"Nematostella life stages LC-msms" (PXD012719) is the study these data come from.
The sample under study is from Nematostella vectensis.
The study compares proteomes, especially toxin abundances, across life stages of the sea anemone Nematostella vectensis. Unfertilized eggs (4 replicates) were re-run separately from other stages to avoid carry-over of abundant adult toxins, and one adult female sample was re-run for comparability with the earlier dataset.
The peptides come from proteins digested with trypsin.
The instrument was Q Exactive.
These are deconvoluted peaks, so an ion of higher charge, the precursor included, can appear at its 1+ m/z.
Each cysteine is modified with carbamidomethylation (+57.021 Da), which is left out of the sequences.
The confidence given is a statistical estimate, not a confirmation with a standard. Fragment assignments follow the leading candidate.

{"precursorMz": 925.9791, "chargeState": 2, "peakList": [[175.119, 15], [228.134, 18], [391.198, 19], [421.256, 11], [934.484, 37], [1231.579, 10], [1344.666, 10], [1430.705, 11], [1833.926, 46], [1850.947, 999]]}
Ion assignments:
175.119  y1
228.134  b2
391.198  b3
421.256  y3
934.484  y7
1231.579  y10-NH3
1344.666  y11-NH3
1430.705  b12
1850.947  p
Putative peptide: VQYVLAQDRNNEVFR (prob. 90%)
PTMs: none; Theoretical neutral mass: 1849.9435 Da; Intensity explained: 96%; Bond coverage: 5 of 14; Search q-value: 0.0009; From protein: Vitellogenin (NEMVEDRAFT_v1g205229, A7S177); Position in protein: 1345-1359